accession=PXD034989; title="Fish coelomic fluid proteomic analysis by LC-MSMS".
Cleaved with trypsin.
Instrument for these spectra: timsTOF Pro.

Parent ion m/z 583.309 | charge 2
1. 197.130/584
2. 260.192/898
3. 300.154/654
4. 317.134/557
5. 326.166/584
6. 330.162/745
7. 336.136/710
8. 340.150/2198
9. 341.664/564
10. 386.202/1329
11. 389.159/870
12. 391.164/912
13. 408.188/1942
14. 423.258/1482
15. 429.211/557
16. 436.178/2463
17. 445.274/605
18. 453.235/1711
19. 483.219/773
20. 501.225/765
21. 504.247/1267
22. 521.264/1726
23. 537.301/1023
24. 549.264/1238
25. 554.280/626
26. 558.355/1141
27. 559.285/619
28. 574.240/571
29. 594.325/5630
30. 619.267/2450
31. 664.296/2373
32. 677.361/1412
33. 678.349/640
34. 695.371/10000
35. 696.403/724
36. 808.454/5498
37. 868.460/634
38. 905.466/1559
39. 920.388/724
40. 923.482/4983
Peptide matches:
#1 ELDLTGNYLK | 99%
Theoretical neutral mass: 1164.6027 Da
Share of listed intensity explained: 63%
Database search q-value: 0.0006
Observed mass: 1164.603 Da
Residues whose order the peaks leave open: E1-L2, Y8-K10
Fragment annotation: 695.371: y6, 594.325: y5, 808.454: y7, 923.482: y8, 436.178: int. TGNY, 340.150: b3-H2O, 453.235: b4-H2O, 905.466: y8-H2O, 423.258: y3, 677.361: y6-H2O, 386.202: int. LTGN, 537.301: y4, 330.162: a3, 678.349: y6-NH3, 554.280: b5-H2O